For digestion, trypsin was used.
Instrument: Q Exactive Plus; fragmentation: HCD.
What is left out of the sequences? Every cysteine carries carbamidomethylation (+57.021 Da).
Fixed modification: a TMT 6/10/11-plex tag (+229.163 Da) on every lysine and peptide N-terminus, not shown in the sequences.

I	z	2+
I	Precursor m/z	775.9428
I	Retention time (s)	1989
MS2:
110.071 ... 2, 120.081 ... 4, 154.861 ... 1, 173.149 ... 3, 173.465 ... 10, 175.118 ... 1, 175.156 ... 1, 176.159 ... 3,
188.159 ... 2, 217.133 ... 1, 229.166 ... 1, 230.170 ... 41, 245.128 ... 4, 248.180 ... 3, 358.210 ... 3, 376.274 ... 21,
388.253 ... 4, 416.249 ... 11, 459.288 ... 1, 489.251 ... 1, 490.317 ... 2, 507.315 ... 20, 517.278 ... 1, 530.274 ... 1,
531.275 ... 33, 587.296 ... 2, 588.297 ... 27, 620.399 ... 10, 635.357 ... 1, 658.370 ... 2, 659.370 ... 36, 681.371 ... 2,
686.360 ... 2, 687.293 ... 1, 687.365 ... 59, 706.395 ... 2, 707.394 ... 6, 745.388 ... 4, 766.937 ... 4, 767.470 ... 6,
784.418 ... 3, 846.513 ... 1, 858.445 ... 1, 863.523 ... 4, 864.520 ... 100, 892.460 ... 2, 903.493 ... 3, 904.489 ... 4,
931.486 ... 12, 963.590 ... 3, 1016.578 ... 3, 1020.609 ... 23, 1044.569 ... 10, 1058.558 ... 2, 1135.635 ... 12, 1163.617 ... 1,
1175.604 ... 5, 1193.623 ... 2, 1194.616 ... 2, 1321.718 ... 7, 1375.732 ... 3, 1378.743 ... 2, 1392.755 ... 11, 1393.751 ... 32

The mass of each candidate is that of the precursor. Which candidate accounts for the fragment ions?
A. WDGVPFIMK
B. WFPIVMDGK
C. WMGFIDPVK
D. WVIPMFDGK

Answer: A

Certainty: confident
What each peak is: 376.274 y1; 507.315 y2; 620.399 y3; 767.470 y4; 864.520 y5; 963.590 y6; 1020.609 y7; 1135.635 y8; 416.249 b1; 531.275 b2; 588.297 b3; 687.365 b4; 784.418 b5; 931.486 b6; 1044.569 b7; 1175.604 b8; 388.253 a1; 659.370 a4; 903.493 a6; 1016.578 a7; 766.937 parent-H2O²⁺; 217.133 int(PF-CO); 245.128 int(PF); 358.210 int(PFI); 489.251 int(PFIM); 120.081 immonium F; 230.170 whole tag